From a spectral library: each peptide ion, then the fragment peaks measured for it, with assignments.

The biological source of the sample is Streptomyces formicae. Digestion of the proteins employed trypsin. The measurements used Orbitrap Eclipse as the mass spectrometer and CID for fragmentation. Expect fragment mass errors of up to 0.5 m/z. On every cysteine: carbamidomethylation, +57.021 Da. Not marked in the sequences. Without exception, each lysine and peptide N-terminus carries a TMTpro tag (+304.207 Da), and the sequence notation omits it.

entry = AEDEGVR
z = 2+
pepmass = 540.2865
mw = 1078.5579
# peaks
#1 175.09	0.04 [y1]
#2 230.12	0.01
#3 296.27	0.01
#4 331.19	0.23 [y3]
#5 376.22	0.03 [b1]
#6 442.20	0.03 [y4-H2O]
#7 460.23	0.95 [y4]
#8 460.70	0.04
#9 461.28	0.04
#10 504.17	0.01
#11 505.32	0.08 [b2]
#12 519.32	0.02
#13 522.39	0.03
#14 523.22	0.02
#15 531.30	0.09 [precursor-H2O++]
#16 575.32	0.06 [y5]
#17 619.35	0.02
#18 619.97	0.02
#19 620.43	1.00 [b3]
#20 704.39	0.02
#21 749.41	0.27 [b4]
#22 806.41	0.11 [b5]
#23 848.35	0.02
#24 850.45	0.03
#25 877.48	0.02
#26 902.46	0.01
#27 905.50	0.14 [b6]
#28 918.49	0.06
#29 919.46	0.27
#30 920.45	0.09
#31 921.49	0.11
#32 922.51	0.17
#33 923.49	0.11
#34 924.46	0.10
#35 925.44	0.08
#36 925.93	0.01
#37 948.49	0.01
Estimated confidence: 0.99